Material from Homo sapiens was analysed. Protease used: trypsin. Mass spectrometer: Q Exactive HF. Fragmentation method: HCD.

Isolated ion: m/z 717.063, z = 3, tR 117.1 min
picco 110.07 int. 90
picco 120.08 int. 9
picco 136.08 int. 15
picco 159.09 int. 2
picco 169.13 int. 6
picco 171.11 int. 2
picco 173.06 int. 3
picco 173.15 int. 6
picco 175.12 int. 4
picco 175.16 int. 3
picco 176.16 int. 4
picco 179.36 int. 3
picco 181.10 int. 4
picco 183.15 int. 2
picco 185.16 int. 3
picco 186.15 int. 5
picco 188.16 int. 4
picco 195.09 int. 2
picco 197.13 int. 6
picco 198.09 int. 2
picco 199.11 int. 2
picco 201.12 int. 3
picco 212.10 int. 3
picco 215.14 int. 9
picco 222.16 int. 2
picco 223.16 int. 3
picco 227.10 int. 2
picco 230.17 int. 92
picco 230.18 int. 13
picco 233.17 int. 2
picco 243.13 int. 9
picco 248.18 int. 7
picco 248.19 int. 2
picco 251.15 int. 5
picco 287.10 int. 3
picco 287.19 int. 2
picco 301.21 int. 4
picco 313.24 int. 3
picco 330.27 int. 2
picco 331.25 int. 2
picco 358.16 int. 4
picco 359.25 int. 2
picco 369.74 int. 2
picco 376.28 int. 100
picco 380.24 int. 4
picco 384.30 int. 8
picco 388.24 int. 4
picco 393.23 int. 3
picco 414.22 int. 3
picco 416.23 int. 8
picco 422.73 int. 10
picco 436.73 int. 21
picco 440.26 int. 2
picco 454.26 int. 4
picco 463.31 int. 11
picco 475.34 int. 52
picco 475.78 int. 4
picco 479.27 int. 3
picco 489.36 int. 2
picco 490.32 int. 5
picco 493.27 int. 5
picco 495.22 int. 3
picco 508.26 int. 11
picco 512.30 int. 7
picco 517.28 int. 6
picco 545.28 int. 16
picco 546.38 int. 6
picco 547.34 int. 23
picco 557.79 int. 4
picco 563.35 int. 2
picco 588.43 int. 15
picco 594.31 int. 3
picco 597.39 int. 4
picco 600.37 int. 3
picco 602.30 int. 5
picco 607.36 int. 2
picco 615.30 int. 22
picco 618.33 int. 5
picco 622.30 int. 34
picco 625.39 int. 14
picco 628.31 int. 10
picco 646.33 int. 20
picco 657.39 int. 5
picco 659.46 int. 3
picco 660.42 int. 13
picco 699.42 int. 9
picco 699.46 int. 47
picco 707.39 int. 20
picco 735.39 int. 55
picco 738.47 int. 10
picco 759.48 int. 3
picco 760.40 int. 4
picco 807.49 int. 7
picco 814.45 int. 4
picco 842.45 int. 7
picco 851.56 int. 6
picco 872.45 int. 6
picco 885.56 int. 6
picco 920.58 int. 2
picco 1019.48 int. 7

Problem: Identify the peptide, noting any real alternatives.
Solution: (+229.16)-YDNLHLEDLFIGNK(+229.16), 99%

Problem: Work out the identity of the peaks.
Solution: 376.28 is y1, 490.32 is y2, 547.34 is y3, 660.42 is y4, 807.49 is y5, 920.58 is y6, 393.23 is b1, 508.26 is b2, 622.30 is b3, 735.39 is b4, 872.45 is b5, 436.73 is b5^2, 493.27 is b6^2, 557.79 is b7^2, 615.30 is b8^2, 359.25 is y1-NH3, 594.31 is a3, 707.39 is a4, 171.11 is int IG, 215.14 is int LE-CO, 223.16 is int LH-CO, 243.13 is int LE, 251.15 is int LH, 358.16 is int LED, 495.22 is int HLED, 110.07 is imm(H), 120.08 is imm(F), 136.08 is imm(Y), 230.17 is cleaved tag

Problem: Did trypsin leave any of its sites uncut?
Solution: Count: 0.

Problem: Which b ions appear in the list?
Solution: b1, b2, b3, b4, b5, b6, b7 and b8.

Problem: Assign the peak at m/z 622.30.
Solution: The annotation at m/z 622.30 is b3, which stands for the first 3 residues (YDN), charge 1+.